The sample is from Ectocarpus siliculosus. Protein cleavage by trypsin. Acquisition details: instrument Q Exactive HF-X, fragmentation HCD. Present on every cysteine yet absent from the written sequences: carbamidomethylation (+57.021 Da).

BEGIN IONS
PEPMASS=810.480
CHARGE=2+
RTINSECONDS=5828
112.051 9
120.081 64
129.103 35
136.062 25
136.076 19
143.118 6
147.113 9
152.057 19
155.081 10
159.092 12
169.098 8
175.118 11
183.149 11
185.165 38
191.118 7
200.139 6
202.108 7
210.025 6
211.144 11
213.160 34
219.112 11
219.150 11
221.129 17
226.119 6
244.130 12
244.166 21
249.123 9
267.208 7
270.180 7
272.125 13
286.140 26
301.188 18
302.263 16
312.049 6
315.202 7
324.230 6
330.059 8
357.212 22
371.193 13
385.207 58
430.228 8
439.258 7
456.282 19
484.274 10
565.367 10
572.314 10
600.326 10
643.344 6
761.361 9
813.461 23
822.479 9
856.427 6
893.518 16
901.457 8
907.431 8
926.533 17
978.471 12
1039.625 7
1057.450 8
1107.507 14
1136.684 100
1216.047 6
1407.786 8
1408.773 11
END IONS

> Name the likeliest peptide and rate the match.
VLGDVPILGLAWAAPK 0.99

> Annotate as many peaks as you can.
y1 147.113, y2 244.166, y3 315.202, y5 572.314, y6 643.344, y8 813.461, y9 926.533, y10 1039.625, y11 1136.684, y14 1407.786, b2 213.160, b3 270.180, b4 385.207, b5 484.274, y1-18 129.103, a2 185.165, a4 357.212, a5 456.282, int(GDV) 272.125, int(LGD) 286.140, int(PILGLA) 565.367, imm. W 159.092

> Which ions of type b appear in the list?
b2, b3, b4 and b5.

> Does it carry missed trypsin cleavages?
No site was missed.

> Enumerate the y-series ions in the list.
y1, y2, y3, y5, y6, y8, y9, y10, y11 and y14.

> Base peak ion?
The ion observed at m/z 1136.684 is y11. It represents the last 11 residues (PILGLAWAAPK), charge 1+.